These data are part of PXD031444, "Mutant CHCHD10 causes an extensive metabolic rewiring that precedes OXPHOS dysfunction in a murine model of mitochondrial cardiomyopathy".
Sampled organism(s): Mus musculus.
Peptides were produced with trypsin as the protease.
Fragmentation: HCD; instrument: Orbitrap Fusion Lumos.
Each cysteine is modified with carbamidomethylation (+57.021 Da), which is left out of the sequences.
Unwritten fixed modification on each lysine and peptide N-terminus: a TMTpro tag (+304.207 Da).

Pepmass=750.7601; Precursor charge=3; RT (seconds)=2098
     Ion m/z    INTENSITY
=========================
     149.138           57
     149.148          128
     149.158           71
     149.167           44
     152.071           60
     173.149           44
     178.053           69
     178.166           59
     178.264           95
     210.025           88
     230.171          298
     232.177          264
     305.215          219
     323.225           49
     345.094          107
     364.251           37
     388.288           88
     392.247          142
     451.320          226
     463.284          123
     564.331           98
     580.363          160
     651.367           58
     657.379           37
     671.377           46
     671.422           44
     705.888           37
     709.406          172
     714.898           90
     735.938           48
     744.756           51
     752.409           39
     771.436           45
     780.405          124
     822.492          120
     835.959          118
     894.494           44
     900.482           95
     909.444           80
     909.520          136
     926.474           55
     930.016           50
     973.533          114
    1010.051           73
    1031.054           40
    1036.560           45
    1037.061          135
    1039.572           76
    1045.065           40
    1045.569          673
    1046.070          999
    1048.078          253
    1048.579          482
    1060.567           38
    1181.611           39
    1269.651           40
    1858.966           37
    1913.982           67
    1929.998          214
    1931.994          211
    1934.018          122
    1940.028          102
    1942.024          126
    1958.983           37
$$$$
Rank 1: SATSEEKSLEEK (99%)
Precursor error: +0.5 ppm
Share of listed intensity explained: 30%
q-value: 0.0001
Protein: Titin (Ttn, A2ASS6)
Organism: Mus musculus
Residues the ladder does not order: none
Fragment annotation:
m/z 305.215: whole tag
m/z 364.251: a1
m/z 392.247: b1
m/z 451.320: y1
m/z 463.284: b2
m/z 564.331: b3
m/z 580.363: y2
m/z 651.367: b4
m/z 671.377: b7^2+
m/z 671.422: y6^2+
m/z 705.888: b8-18^2+
m/z 709.406: y3
m/z 714.898: b8^2+
m/z 735.938: y7^2+
m/z 744.756: precursor-18^3+
m/z 752.409: a5
m/z 771.436: b9^2+
m/z 780.405: b5
m/z 822.492: y4
m/z 835.959: b10^2+
m/z 894.494: y10^2+
m/z 900.482: b11^2+
m/z 909.444: b6
m/z 909.520: y5
m/z 930.016: y11^2+